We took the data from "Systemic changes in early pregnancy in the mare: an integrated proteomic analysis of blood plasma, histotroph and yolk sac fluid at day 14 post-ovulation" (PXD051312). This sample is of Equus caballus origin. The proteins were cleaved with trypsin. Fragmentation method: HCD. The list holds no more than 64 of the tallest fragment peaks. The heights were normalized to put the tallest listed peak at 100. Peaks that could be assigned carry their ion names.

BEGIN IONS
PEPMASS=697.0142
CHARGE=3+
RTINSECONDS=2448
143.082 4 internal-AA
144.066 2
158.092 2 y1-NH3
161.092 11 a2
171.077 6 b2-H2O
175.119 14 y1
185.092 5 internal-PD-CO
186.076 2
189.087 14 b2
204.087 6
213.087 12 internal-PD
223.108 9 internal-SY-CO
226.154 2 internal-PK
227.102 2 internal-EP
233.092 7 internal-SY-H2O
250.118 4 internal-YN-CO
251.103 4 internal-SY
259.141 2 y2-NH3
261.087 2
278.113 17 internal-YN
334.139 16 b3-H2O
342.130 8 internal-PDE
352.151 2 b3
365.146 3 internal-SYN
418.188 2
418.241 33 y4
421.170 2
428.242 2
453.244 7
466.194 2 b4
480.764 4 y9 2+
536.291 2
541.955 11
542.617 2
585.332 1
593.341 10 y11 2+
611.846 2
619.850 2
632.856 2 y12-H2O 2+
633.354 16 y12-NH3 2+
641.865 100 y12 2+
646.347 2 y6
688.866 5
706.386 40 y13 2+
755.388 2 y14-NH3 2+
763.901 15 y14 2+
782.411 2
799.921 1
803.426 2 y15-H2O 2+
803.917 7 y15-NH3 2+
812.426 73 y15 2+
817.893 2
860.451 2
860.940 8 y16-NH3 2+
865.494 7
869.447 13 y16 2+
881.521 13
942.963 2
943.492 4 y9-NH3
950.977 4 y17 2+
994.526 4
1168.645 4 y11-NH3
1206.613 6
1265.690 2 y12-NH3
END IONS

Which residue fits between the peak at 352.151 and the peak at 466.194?
With a residue mass of 114.043, asparagine (N) matches the gap of 114.043.

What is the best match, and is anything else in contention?
- TSYNPDEPPKTGRIDAATR [99%]

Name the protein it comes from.
Fibrinogen gamma chain (FGG, F6W2Y1), residues 92 to 110.